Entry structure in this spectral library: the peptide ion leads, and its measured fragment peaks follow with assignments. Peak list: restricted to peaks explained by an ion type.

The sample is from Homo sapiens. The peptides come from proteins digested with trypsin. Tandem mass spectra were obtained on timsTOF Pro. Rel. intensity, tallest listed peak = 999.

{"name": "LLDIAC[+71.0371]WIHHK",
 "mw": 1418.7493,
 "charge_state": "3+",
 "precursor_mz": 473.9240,
 "masses": [284.171, 342.202, 421.235, 432.172, 447.724, 483.243, 534.316, 545.254, 597.302, 611.279, 653.841, 720.396, 894.442, 965.474],
 "heights": [142, 285, 522, 120, 522, 178, 485, 178, 746, 180, 220, 999, 897, 917],
 "assignment": ["y2", "b3", "y3", "int AC[+71.0371]W", "y6++", "y7++", "y4", "int IAC[+71.0371]W", "y9++", "int C[+71.0371]WIH", "y10++", "y5", "y6", "y7"]}
Estimated confidence: 0.99

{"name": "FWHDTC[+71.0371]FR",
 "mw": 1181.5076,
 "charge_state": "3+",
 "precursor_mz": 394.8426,
 "masses": [322.186, 425.194, 496.242, 509.716, 580.248, 597.283, 694.297, 712.315, 849.368],
 "heights": [183, 564, 163, 477, 200, 999, 472, 806, 838],
 "assignment": ["y2", "y6++", "y3", "y7-NH3++", "y4-NH3", "y4", "y5-H2O", "y5", "y6"]}
Estimated confidence: 0.98

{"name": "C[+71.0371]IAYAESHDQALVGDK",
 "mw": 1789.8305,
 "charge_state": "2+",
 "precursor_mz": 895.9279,
 "masses": [260.144, 288.139, 319.157, 341.170, 359.176, 418.232, 513.296, 522.233, 602.340, 630.776, 716.843, 730.405, 752.363, 845.442, 887.414, 982.492, 1061.427, 1069.542, 1198.566, 1260.525, 1269.609, 1432.669, 1472.697, 1503.717, 1504.725, 1505.724, 1644.723],
 "heights": [816, 525, 217, 225, 999, 232, 215, 385, 187, 480, 553, 531, 559, 586, 317, 200, 215, 565, 971, 270, 684, 355, 210, 193, 204, 255, 208],
 "assignment": ["a2", "b2", "y3", "b3-H2O", "b3", "y4", "y5-H2O", "b4", "y6", "b11++", "y13++", "y7", "y14++", "y8", "p-NH3++", "y9", "b9", "y10", "y11", "b11", "y12", "y13", "b13", "y14", "y14 isotope", "y14 2nd isotope", "b15"]}
Estimated confidence: 0.99

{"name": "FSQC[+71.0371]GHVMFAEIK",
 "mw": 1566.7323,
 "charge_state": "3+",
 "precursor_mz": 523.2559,
 "masses": [350.153, 371.230, 389.244, 481.212, 516.277, 590.308, 603.293, 607.348, 658.816, 710.842, 738.383, 837.451, 961.399, 974.516, 1031.530, 1161.485],
 "heights": [332, 482, 906, 419, 316, 462, 625, 874, 860, 640, 999, 323, 359, 316, 713, 697],
 "assignment": ["int MFA", "y3-H2O", "y3", "b8++", "y9++", "y5-NH3", "y10++", "y5", "y11-NH3++", "y12++", "y6", "y7", "b8", "y8", "y9", "b10-H2O"]}
Estimated confidence: 0.99

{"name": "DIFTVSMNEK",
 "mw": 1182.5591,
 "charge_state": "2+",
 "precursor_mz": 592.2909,
 "masses": [376.188, 390.199, 459.225, 504.212, 521.240, 608.270, 707.342, 790.375, 808.388, 937.445, 955.458],
 "heights": [300, 248, 128, 89, 173, 965, 999, 92, 999, 213, 872],
 "assignment": ["b3", "y3", "b4-H2O", "y4-NH3", "y4", "y5", "y6", "y7-H2O", "y7", "y8-H2O", "y8"]}
Estimated confidence: 0.99